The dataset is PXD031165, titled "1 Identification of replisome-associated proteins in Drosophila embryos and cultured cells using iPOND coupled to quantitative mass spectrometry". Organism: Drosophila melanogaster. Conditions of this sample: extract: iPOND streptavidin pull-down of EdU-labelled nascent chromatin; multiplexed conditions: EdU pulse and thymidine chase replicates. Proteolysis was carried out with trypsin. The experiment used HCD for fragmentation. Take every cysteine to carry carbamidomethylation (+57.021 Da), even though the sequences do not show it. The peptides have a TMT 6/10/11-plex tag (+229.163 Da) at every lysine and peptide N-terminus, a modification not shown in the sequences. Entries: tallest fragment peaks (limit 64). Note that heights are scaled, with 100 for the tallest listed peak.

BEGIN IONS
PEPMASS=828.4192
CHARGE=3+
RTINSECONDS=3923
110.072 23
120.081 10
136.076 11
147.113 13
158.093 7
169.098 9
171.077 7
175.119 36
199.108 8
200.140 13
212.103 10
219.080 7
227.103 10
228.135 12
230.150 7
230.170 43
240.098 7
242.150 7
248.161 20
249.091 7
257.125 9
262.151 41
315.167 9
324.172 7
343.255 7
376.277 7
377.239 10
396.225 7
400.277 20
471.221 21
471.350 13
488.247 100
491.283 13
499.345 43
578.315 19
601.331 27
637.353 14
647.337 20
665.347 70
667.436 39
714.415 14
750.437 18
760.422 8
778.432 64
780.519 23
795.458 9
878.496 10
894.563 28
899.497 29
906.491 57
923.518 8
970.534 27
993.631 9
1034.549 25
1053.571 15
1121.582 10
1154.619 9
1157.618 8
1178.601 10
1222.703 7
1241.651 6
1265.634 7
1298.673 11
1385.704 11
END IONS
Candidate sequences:
1. FNSSLQQSGSTM(ox)AANLLPESR (confident)
Molecular formula: C101[13C]4H172N29[15N]O37S
Monoisotopic mass: 2482.2325 Da
Mass error: +1.3 ppm
Intensity explained: 70%
Cleavages seen: 17 of 20
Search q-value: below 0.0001
Taxon: Drosophila melanogaster
Order not fixed by the main ion series: T11-M12, A14-N15, P18-E19
Ion assignments: 175.119: y1, 262.151: y2, 488.247: y4, 601.331: y5, 714.415: y6, 899.497: y8, 970.534: y9, 377.239: b1, 491.283: b2, 578.315: b3, 665.347: b4, 778.432: b5, 906.491: b6, 1034.549: b7, 1121.582: b8, 1178.601: b9, 1265.634: b10, 158.093: y1-NH3, 471.221: y4-NH3, 1053.571: y10-CH4SO, 1154.619: y11-CH4SO, 1241.651: y12-CH4SO, 1298.673: y13-CH4SO, 1385.704: y14-CH4SO, 647.337: b4-H2O, 760.422: b5-H2O, 637.353: a4, 750.437: a5, 878.496: a6, 199.108: internal-PE-CO, 200.140: internal-NL-CO, 219.080: internal-M(ox)A, 227.103: internal-PE, 228.135: internal-NL, 242.150: internal-LQ, 249.091: internal-TM(ox), 257.125: internal-QQ, 120.081: F immonium, 230.170: tag ion